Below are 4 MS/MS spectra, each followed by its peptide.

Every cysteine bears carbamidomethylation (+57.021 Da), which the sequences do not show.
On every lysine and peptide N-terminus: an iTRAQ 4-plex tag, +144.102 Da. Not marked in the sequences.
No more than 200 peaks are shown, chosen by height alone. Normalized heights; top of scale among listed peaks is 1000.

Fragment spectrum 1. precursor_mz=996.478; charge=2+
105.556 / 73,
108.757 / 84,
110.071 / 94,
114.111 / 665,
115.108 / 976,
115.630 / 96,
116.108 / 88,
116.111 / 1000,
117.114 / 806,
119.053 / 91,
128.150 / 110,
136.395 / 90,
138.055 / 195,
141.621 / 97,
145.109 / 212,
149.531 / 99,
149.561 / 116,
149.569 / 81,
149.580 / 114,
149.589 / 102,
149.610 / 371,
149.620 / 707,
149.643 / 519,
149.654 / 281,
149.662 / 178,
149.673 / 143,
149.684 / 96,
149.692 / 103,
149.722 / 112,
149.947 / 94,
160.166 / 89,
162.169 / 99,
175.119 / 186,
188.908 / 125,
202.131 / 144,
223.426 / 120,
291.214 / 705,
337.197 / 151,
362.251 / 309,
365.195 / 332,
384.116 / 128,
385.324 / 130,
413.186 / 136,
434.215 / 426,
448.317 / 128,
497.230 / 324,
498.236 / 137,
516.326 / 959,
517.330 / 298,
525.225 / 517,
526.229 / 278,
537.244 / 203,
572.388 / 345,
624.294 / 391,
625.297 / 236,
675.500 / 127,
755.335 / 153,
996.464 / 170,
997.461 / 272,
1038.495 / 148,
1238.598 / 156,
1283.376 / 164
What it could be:
1. GYCVMQGYWGEPQK selected as M+1 0.99
Modified residues: only the fixed ones
Share of listed intensity explained: 53%
Bond coverage: 7 of 13
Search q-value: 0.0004
Protein's organism: Mus musculus
Neutral mass: 1990.941 Da (M+1 peak)
What each peak is: 291.214: y1, 516.326: y3, 202.131: b1, 365.195: b2, 525.225: b3, 624.294: b4, 755.335: b5, 337.197: a2, 497.230: a3, 145.109: whole tag, 114.111: reporter, 115.108: reporter, 116.108: reporter, 116.111: reporter, 117.114: reporter, 498.236: a3 iso1, 517.330: y3 iso1, 526.229: b3 iso1, 625.297: b4 iso1

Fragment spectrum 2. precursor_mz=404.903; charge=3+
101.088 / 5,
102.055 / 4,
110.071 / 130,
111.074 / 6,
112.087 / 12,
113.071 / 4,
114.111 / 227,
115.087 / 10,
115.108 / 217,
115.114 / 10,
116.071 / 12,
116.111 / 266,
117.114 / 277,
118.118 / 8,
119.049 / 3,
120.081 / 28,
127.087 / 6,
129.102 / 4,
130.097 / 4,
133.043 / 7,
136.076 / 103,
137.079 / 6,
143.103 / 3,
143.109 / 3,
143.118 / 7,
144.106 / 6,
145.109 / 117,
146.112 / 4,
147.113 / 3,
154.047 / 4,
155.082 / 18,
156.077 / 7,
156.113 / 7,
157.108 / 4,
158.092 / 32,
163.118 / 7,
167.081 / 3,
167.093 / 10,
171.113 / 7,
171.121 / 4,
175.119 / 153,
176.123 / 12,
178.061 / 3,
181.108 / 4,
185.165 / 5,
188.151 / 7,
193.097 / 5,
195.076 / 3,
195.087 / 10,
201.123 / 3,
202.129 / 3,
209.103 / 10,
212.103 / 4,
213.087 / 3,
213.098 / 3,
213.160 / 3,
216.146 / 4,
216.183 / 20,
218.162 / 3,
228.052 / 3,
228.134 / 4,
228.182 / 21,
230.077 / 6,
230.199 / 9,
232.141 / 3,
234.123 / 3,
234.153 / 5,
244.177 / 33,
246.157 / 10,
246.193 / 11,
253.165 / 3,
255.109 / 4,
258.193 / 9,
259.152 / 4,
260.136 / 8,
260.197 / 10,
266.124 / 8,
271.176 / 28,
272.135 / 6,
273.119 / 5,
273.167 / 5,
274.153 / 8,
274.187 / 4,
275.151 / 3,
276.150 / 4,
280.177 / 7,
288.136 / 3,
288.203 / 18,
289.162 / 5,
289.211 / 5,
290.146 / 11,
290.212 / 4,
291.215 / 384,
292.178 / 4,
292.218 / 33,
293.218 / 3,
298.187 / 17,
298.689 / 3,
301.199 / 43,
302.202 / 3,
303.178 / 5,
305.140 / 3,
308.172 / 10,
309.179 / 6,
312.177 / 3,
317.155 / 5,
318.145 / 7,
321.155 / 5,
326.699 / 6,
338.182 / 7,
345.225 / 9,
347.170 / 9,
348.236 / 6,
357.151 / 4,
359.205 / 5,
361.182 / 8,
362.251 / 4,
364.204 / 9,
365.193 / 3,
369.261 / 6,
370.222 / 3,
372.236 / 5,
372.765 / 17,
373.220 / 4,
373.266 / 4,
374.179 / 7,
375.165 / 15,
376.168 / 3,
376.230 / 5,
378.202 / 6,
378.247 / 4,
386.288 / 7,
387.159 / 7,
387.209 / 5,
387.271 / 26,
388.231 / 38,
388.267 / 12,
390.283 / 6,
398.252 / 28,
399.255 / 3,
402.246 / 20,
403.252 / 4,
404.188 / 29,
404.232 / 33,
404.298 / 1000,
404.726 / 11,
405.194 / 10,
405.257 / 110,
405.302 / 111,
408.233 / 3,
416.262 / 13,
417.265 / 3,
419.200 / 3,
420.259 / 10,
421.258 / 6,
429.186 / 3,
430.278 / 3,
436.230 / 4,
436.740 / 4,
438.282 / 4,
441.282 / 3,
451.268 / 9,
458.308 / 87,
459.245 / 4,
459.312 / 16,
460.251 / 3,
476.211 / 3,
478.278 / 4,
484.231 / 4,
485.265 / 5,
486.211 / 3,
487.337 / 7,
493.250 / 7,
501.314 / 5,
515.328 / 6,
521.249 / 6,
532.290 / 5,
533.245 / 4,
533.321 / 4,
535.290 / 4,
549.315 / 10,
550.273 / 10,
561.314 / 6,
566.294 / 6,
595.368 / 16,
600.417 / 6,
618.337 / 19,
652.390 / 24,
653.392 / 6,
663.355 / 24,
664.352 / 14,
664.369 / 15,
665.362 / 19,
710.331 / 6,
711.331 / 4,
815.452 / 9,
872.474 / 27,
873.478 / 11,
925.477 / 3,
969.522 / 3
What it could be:
1. VPGYGHAVLR 0.99
Modified residues: only the fixed ones
Share of listed intensity explained: 44%
Bond coverage: 9 of 9
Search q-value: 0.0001
Neutral mass: 1211.687 Da
What each peak is: 175.119: y1, 288.203: y2, 387.271: y3, 458.308: y4, 595.368: y5, 298.187: y5++, 652.390: y6, 326.699: y6++, 815.452: y7, 408.233: y7++, 872.474: y8, 436.740: y8++, 969.522: y9, 485.265: y9++, 244.177: b1, 398.252: b3, 561.314: b4, 618.337: b5, 378.202: b6++, 157.108: y1-H2O, 158.092: y1-NH3, 271.176: y2-NH3, 369.261: y3-H2O, 441.282: y4-NH3, 216.183: a1, 533.321: a4, 266.124: int(GHA), 308.172: int(HAV), 318.145: int(PGY), 365.193: int(GHAV), 375.165: int(PGYG), 421.258: int(HAVL), 429.186: int(YGHA), 110.071: H immonium, 112.087: R-NH3 immonium, 136.076: Y immonium, 145.109: whole tag, 114.111: reporter, 115.108: reporter, 115.114: reporter, 116.111: reporter, 117.114: reporter, 111.074: H immonium iso1, 118.118: reporter iso1, 137.079: Y immonium iso1, 146.112: whole tag iso1, 176.123: y1 iso1, 298.689: y5++ iso1, 376.168: int(PGYG) iso1, 399.255: b3 iso1, 459.312: y4 iso1, 653.392: y6 iso1, 873.478: y8 iso1

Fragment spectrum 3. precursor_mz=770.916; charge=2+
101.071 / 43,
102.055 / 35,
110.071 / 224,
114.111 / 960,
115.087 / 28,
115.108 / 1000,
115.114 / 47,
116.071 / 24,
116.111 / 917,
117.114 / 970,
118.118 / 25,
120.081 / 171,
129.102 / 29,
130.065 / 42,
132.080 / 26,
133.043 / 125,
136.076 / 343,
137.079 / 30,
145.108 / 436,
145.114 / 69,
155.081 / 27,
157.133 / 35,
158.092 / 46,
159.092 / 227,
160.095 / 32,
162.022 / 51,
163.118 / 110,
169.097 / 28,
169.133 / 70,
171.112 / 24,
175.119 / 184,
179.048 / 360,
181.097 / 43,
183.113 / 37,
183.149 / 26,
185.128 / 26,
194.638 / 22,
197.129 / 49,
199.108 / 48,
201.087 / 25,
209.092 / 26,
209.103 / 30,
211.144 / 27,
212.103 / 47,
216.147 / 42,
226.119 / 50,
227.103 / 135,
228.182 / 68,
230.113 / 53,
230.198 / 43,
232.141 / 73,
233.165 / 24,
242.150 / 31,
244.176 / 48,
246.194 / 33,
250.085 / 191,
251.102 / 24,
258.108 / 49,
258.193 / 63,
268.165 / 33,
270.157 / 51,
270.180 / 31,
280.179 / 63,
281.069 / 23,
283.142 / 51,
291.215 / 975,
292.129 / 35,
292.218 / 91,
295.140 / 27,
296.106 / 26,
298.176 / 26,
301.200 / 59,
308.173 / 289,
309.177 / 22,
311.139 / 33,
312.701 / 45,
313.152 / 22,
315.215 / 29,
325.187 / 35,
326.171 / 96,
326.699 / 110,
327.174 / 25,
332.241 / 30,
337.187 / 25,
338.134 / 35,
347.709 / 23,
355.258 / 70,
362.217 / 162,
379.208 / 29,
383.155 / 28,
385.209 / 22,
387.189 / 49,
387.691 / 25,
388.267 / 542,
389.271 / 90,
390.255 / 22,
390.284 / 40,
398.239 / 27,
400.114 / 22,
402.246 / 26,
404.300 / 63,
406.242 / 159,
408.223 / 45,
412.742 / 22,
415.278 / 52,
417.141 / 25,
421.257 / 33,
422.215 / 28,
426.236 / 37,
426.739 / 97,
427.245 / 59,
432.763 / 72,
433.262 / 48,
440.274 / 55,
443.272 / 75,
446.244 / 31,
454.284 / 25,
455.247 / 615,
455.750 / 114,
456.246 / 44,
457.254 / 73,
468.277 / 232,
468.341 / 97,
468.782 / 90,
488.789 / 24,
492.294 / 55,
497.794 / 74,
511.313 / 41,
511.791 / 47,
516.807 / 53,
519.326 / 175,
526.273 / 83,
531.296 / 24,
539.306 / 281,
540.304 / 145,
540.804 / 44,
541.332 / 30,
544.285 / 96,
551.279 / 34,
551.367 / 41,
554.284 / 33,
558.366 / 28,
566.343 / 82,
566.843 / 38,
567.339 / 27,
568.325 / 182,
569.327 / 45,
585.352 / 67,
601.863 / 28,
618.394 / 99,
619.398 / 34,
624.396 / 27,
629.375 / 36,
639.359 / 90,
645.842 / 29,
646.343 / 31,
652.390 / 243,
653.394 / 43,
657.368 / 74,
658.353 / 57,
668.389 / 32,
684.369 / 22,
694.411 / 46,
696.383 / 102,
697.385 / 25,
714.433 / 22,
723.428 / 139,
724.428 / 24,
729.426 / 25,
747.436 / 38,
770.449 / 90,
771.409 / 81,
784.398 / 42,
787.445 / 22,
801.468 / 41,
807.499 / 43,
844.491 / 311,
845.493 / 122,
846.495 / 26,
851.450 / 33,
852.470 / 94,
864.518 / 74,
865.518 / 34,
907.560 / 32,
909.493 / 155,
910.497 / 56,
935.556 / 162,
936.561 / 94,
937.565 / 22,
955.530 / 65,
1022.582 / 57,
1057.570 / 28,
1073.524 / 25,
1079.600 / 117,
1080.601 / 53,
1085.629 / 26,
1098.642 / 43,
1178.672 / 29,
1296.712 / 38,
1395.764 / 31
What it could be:
1. VSHALAEGLGVIAC 0.99
Modified residues: only the fixed ones
Share of listed intensity explained: 42%
Bond coverage: 11 of 13
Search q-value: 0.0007
Protein's organism: Mus musculus
Neutral mass: 1539.817 Da
What each peak is: 179.048: y1, 250.085: y2, 244.176: b1, 539.306: b4, 652.390: b5, 723.428: b6, 852.470: b7, 426.739: b7++, 909.493: b8, 455.247: b8++, 1022.582: b9, 511.791: b9++, 1079.600: b10, 1178.672: b11, 446.244: b8-H2O++, 531.296: b10-H2O++, 440.274: a3, 511.313: a4, 624.396: a5, 258.108: int(AEG), 270.180: int(LGV), 385.209: int(ALAE), 102.055: E immonium, 110.071: H immonium, 133.043: C(cam) immonium, 145.108: whole tag, 114.111: reporter, 115.108: reporter, 115.114: reporter, 116.111: reporter, 117.114: reporter, 118.118: reporter iso1, 427.245: b7++ iso1, 455.750: b8++ iso1, 653.394: b5 iso1, 724.428: b6 iso1, 910.497: b8 iso1, 1080.601: b10 iso1

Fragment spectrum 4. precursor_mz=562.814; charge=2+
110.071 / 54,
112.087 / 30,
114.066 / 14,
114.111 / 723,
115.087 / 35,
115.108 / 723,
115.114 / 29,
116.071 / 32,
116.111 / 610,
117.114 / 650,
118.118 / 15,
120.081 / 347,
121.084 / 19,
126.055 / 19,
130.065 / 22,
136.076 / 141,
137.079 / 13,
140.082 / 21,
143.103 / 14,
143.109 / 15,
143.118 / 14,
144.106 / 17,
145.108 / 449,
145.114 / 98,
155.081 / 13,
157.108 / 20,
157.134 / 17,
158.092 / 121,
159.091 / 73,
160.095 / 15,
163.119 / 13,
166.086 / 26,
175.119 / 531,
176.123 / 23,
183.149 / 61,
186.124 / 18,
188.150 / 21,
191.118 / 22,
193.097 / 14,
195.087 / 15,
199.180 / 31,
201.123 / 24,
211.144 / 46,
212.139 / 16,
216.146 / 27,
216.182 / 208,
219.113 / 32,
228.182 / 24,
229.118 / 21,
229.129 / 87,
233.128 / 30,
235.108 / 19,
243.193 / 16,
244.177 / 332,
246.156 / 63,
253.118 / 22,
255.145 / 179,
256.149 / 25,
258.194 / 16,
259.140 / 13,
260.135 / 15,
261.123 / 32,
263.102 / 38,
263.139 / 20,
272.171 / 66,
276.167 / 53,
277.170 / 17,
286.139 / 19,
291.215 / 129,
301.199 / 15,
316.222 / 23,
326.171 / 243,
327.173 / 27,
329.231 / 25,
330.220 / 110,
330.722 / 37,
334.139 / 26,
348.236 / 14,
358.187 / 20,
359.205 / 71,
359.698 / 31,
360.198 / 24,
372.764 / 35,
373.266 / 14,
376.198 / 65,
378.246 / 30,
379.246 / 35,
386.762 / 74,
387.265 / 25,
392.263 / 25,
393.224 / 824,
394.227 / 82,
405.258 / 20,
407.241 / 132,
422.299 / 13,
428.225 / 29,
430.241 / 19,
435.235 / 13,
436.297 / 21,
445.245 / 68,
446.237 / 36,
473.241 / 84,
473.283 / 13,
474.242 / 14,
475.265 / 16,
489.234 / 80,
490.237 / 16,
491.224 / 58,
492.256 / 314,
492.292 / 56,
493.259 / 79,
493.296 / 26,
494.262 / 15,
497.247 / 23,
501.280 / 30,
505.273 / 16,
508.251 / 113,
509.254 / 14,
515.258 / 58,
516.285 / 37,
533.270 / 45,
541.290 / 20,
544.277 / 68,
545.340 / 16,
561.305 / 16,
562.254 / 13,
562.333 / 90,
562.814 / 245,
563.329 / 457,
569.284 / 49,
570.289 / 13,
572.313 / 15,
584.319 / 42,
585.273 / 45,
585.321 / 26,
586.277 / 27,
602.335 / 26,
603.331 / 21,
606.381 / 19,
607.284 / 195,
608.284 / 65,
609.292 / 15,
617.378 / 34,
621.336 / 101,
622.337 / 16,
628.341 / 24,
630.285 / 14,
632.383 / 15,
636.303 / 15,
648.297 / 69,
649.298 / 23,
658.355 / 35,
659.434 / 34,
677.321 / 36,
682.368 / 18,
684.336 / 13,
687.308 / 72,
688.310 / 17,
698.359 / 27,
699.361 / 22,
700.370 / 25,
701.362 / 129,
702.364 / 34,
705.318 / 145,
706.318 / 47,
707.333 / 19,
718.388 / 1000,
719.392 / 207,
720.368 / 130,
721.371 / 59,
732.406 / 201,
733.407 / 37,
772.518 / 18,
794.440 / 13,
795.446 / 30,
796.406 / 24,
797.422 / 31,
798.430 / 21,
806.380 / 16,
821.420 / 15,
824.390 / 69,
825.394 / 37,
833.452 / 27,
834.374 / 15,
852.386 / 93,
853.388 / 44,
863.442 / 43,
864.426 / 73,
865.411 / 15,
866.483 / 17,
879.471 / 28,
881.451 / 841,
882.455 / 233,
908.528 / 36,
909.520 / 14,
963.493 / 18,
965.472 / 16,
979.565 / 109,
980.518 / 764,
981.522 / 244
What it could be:
1. VYPLDFAR 0.99
Modified residues: only the fixed ones
Share of listed intensity explained: 62%
Bond coverage: 7 of 7
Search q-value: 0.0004
Neutral mass: 1123.613 Da
What each peak is: 175.119: y1, 246.156: y2, 393.224: y3, 508.251: y4, 621.336: y5, 718.388: y6, 359.698: y6++, 881.451: y7, 244.177: b1, 407.241: b2, 617.378: b4, 732.406: b5, 879.471: b6, 157.108: y1-H2O, 158.092: y1-NH3, 229.129: y2-NH3, 376.198: y3-NH3, 490.237: y4-H2O, 491.224: y4-NH3, 603.331: y5-H2O, 701.362: y6-NH3, 863.442: y7-H2O, 864.426: y7-NH3, 216.182: a1, 379.246: a2, 562.814: precursor++, 183.149: int(PL-CO), 191.118: int(FA-CO), 201.123: int(LD-CO), 211.144: int(PL), 219.113: int(FA), 229.118: int(LD), 233.128: int(YP-CO), 235.108: int(DF-CO), 261.123: int(YP), 263.102: int(DF), 326.171: int(PLD), 334.139: int(DFA), 473.241: int(PLDF), 489.234: int(YPLD), 544.277: int(PLDFA), 112.087: R-NH3 immonium, 120.081: F immonium, 136.076: Y immonium, 145.108: whole tag, 114.111: reporter, 115.108: reporter, 115.114: reporter, 116.111: reporter, 117.114: reporter, 118.118: reporter iso1, 121.084: F immonium iso1, 137.079: Y immonium iso1, 176.123: y1 iso1, 327.173: int(PLD) iso1, 360.198: y6++ iso1, 394.227: y3 iso1, 474.242: int(PLDF) iso1, 509.254: y4 iso1, 622.337: y5 iso1, 702.364: y6-NH3 iso1, 719.392: y6 iso1, 733.407: b5 iso1, 882.455: y7 iso1

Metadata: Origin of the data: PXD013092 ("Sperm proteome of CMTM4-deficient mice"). Sample source (organism): Mus musculus. The sample: material: sperm; itraq mix: Cmtm4 knockout and wild type. The sample was digested using trypsin. The measurements were made on Q Exactive.